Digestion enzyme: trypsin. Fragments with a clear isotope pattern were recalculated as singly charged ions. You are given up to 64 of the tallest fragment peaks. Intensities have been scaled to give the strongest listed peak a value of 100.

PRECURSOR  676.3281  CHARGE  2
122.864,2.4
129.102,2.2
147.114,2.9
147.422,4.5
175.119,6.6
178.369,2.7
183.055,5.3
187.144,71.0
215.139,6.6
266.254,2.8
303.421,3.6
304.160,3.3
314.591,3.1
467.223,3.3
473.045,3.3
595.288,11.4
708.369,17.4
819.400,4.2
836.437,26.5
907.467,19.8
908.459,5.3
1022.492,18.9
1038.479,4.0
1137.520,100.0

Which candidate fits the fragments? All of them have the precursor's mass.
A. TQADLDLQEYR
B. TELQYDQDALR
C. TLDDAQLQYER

Candidate C: TLDDAQLQYER. Matching b and y ions: 4 for A, 1 for B and 10 for C.

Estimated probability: 99%
Marked peaks: 1137.52 = y9 | 187.14 = a2 | 836.44 = y6 | 907.47 = y7 | 1022.49 = y8 | 708.37 = y5 | 595.29 = y4 | 215.14 = b2 | 175.12 = y1 | 819.40 = y6-NH3 | 467.22 = y3 | 304.16 = y2